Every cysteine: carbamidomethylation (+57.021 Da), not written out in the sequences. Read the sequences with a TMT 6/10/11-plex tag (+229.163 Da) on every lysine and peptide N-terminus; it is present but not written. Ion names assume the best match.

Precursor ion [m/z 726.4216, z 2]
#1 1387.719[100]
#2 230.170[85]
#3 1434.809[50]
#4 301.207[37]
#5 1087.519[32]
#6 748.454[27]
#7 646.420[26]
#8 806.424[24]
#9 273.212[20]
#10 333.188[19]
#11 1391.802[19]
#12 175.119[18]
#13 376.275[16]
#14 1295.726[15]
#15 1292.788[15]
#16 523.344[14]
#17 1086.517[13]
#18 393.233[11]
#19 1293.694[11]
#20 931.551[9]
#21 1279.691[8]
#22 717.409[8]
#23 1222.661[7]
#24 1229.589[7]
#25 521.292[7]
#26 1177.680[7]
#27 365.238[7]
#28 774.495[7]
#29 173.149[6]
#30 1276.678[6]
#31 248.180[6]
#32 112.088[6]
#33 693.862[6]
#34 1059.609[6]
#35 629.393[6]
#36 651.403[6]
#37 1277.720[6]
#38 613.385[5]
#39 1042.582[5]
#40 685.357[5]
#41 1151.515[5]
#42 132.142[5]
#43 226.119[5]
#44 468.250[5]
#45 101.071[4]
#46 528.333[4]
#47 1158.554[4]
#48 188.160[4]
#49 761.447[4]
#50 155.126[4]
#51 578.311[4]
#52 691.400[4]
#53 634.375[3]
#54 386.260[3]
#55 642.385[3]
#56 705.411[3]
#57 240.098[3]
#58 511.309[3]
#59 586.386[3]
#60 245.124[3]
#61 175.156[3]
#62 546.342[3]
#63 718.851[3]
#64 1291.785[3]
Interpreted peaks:
ion	m/z
Q immonium	101.071
R-NH3 immonium	112.088
y1	175.119
whole tag	230.170
a1	365.238
b1	393.233
b2	521.292
b3	578.311
y3-NH3	629.393
y3	646.420
b4	691.400
y4	761.447
b5	806.424
y6	931.551
y7-NH3	1042.582
y7	1059.609
b7	1277.720
Proposed peptides:
  YQGIDKNR [near certain, 99%]
Modifications: only the fixed ones
Elemental formula: C58[13C]8H108N16[15N]2O18
Calculated monoisotopic mass: 1450.8298 Da
Intensity explained: 30%
Bonds covered: 6 of 7
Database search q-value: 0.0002
Order not fixed by the main ion series: K6-N7

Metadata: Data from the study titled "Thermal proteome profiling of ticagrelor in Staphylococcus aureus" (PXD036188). Sample organism: Staphylococcus aureus. Sample details: tmt mix: ticagrelor doses and temperatures (2D thermal proteome profiling). Proteins were subjected to digestion with trypsin. Spectrometer: Q Exactive.